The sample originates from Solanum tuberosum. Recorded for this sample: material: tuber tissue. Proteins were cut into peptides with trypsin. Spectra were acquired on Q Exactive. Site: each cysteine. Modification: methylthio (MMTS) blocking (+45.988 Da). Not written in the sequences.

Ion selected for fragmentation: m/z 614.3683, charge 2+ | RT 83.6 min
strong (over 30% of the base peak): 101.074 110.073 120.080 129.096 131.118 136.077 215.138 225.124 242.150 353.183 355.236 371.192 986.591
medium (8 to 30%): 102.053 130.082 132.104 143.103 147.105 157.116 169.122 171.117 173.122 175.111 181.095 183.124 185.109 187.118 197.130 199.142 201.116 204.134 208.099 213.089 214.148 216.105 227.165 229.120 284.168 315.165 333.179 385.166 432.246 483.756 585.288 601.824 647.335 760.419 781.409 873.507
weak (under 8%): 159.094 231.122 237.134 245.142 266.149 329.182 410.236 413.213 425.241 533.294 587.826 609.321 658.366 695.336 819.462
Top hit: IQLLLSQVEGK
Estimated probability: 0.99
Elemental formula: C55H98N14O17; Theoretical neutral mass: 1226.7234 Da; Error: -1.1 ppm; Explained intensity: 27%; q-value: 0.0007; Source protein: Uncharacterized protein (KY290_029162, A0ABQ7UJZ1); Protein positions: 52-62; Organism: Solanum tuberosum; Neutral mass: 1226.722 Da
Assigned peaks: 204.134: y2, 225.124: b2-NH3, 242.150: b2, 315.165: y3-H2O, 329.182: internal-LSQ, 333.179: y3, 355.236: b3, 432.246: y4, 647.335: y6, 760.419: y7, 873.507: y8, 986.591: y9